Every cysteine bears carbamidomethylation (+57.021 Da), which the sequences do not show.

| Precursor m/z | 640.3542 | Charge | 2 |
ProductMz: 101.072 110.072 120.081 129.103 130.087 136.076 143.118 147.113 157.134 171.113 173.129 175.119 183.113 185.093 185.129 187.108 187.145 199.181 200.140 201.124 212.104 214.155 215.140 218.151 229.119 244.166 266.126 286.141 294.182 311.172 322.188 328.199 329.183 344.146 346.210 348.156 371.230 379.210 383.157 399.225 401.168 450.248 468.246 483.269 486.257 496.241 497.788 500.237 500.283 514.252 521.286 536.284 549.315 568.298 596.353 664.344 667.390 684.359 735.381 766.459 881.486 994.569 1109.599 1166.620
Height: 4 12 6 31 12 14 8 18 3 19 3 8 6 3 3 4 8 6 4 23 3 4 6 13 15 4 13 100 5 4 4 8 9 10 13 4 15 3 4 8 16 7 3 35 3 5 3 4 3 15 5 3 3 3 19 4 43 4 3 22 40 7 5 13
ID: LGDLDVALHQAK, 0.99
Mass error: +0.5 ppm | Cleavages seen: 11 of 11 | Observed mass: 1278.694 Da
Fragment ions: 286.141 = b3, 667.390 = y6, 881.486 = y8, 483.269 = y4, 129.103 = y1-H2O, 201.124 = y2-NH3, 766.459 = y7, 171.113 = b2, 596.353 = y5, 147.113 = y1, 401.168 = int(GDLD), 371.230 = a4, 229.119 = int(DL), 514.252 = b5, 346.210 = y3, 218.151 = y2, 266.126 = int(HQ), 1166.620 = y11, 110.072 = imm. H, 130.087 = y1-NH3, 344.146 = int(DLD), 329.183 = y3-NH3, 328.199 = y3-H2O, 143.118 = a2, 399.225 = b4, 994.569 = y9, 450.248 = int(ALHQ), 496.241 = b5-H2O, 1109.599 = y10, 322.188 = int(ALH), 200.140 = y2-H2O, 101.072 = imm. Q, 684.359 = b7, 379.210 = int(LHQ), 497.788 = y9 2+, 157.134 = int(AL-CO), 185.129 = int(AL), 486.257 = a5

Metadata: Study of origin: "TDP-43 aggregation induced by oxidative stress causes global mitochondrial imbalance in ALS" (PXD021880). The origin of the sample is Mus musculus. Digestion protease: trypsin. Note that the instrument was Q Exactive HF. The software merged each recognised isotope cluster into one peak at charge 1.